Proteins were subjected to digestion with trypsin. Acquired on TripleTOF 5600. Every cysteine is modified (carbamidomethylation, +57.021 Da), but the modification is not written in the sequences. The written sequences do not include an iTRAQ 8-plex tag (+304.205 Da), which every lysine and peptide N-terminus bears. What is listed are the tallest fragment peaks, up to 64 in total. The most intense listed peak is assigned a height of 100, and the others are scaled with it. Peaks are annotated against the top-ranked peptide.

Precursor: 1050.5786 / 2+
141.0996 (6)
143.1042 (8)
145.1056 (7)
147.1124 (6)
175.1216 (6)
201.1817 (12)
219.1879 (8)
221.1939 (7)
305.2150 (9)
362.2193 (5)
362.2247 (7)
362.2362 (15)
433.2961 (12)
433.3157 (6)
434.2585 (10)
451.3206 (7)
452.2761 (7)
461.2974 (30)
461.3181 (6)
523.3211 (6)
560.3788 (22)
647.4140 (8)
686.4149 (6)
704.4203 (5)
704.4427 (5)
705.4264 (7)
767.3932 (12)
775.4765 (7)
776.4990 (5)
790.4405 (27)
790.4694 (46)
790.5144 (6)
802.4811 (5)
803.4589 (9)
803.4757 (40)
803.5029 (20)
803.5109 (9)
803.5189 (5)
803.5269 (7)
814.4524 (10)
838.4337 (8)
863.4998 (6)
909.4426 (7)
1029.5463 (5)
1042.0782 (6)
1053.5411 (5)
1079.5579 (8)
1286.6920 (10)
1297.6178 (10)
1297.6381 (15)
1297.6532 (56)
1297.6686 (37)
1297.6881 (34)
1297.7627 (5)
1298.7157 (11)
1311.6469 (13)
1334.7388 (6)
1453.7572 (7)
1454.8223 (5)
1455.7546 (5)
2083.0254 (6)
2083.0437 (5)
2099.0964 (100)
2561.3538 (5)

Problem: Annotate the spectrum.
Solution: 175.1216 y1; 814.4524 y8; 1029.5463 y10; 1297.6686 y13; 1453.7572 y15; 362.2362 b1; 461.2974 b2; 560.3788 b3; 647.4140 b4; 704.4203 b5; 803.5029 b6; 1286.6920 b11; 686.4149 b5-H2O; 433.3157 a2; 1042.0782 prec-NH3^2; 305.2150 cleaved tag

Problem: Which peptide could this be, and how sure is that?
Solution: GVVSGVPGNTNPGGFPIAR
Reliability: confident, 99%

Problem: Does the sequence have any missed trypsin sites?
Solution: No, none.

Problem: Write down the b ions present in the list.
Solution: b1, b2, b3, b4, b5, b6 and b11.

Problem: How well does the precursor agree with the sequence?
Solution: That is an error of -0.2 ppm, since the calculated m/z is 1050.5788.